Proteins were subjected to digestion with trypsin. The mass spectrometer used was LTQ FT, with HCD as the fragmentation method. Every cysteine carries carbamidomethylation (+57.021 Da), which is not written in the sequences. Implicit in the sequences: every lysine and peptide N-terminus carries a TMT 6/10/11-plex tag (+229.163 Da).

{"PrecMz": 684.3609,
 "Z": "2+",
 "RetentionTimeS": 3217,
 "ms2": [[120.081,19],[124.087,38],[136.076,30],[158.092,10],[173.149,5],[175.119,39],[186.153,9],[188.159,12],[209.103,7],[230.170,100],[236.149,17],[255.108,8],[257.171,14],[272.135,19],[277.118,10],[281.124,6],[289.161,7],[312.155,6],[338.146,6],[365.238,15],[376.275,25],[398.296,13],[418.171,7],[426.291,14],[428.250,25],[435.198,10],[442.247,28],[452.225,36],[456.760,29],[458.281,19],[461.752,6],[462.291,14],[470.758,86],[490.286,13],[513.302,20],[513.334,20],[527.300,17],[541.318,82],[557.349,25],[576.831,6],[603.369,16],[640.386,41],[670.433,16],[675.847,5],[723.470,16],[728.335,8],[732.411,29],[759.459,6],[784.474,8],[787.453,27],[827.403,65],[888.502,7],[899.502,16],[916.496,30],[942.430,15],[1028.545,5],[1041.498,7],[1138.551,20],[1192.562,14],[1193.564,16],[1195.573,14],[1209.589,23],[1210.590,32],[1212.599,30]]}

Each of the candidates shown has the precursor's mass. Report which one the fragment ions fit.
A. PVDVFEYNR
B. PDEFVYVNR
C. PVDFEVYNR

The answer is PVDVFEYNR, option A.

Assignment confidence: 99%
What each peak is: 120.08 (Imm-F), 136.08 (Imm-Y), 158.09 (y1-17), 175.12 (y1), 230.17 (cleaved tag), 272.14 (y2-17), 289.16 (y2), 398.30 (a2), 426.29 (b2), 435.20 (y3-17), 452.23 (y3), 541.32 (b3), 640.39 (b4), 675.85 (parent-17^2), 728.34 (y5), 759.46 (a5), 787.45 (b5), 827.40 (y6), 888.50 (a6), 916.50 (b6), 942.43 (y7), 1041.50 (y8)